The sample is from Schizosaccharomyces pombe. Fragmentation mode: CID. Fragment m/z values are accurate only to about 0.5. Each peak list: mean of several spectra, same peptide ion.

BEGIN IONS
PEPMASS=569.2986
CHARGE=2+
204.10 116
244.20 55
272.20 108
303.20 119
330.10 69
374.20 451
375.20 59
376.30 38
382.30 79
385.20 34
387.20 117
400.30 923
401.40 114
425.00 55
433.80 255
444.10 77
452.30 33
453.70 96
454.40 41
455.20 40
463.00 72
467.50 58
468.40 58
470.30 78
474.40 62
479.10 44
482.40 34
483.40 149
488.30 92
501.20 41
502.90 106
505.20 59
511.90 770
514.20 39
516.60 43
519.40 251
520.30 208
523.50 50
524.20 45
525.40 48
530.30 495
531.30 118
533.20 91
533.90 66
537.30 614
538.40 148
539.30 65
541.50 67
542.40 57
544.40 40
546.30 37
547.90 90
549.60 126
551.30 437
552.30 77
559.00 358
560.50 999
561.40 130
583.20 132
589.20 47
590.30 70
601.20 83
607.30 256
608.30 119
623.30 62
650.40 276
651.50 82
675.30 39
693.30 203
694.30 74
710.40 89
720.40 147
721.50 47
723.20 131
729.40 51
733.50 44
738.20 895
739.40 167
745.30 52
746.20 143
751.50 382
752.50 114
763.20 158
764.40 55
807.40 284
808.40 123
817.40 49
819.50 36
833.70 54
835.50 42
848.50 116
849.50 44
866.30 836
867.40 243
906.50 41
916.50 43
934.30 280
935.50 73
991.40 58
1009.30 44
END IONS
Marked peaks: 204.10 (y2 +GK); 303.20 (y3 +V); 400.30 (y4 +P); 537.30 (y5 +H); 650.40 (y6 +I); 751.50 (y7 +T); 866.30 (y8 +D); 433.80 (y8++); 483.40 (y9++ +V); 511.90 (y10++ +G); 272.20 (b3 +DGV); 387.20 (b4 +D); 488.30 (b5 +T); 601.20 (b6 +I); 738.20 (b7 +H); 835.50 (b8 +P); 934.30 (b9 +V); 991.40 (b10 +G); 382.30 (y4-H2O); 733.50 (y7-H2O); 848.50 (y8-H2O); 470.30 (b5-H2O); 583.20 (b6-H2O); 720.40 (b7-H2O); 817.40 (b8-H2O); 916.50 (b9-H2O); 244.20 (a3); 560.50 (parent-H2O++); 401.40 (y4 M+1); 538.40 (y5 M+1); 651.50 (y6 M+1); 721.50 (b7-H2O M+1); 752.50 (y7 M+1); 867.40 (y8 M+1)
Top candidate: DGVDTIHPVGK
Confidence: 0.99
PTMs: none; Monoisotopic mass: 1136.5826 Da; Explained intensity: 56%; Bonds covered: 10 of 10; Protein's organism: Schizosaccharomyces pombe; Order taken from the database: none